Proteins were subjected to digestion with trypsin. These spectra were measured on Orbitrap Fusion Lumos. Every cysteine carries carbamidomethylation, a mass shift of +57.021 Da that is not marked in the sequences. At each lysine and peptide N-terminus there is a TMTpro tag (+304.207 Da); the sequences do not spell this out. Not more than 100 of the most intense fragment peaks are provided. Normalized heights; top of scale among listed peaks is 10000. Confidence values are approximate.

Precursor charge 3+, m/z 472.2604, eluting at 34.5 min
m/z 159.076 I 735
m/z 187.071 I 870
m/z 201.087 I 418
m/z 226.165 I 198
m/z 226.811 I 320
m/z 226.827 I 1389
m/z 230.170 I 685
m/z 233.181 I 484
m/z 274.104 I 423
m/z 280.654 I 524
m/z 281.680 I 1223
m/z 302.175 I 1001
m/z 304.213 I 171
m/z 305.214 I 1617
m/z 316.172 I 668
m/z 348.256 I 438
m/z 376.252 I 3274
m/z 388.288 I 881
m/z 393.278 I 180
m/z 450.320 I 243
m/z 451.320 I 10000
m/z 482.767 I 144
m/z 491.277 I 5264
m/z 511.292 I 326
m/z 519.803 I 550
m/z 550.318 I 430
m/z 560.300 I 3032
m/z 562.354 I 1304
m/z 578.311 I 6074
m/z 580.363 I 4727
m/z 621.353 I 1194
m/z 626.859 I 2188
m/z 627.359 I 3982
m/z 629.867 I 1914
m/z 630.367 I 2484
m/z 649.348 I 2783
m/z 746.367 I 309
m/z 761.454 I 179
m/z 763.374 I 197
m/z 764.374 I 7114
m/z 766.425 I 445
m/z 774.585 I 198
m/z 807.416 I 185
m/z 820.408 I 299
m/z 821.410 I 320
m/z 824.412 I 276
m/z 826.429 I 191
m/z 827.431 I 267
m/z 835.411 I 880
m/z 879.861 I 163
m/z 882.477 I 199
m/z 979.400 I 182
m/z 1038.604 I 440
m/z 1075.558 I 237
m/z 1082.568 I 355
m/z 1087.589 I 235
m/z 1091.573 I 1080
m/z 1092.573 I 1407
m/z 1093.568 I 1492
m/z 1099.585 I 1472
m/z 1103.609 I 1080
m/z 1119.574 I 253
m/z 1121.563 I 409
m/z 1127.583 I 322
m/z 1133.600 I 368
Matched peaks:
451.320 → y1 +K
226.165 → y1(2+)
580.363 → y2 +E
766.425 → y4 +DA
376.252 → b1 +A
491.277 → b2 +D
578.311 → b3 +S
649.348 → b4 +A
764.374 → b5 +D
835.411 → b6 +A
562.354 → y2-H2O
281.680 → y2-H2O(2+)
560.300 → b3-H2O
746.367 → b5-H2O
348.256 → a1
550.318 → a3
621.353 → a4
807.416 → a6
159.076 → int SA
187.071 → int AD
201.087 → int AE
274.104 → int DSA
305.214 → intact tag
Peptide matches:
1) ADSADAEK (0.99)
Mass error: -0.2 ppm
Cleavages seen: 7 of 7
Residues whose order the peaks leave open: none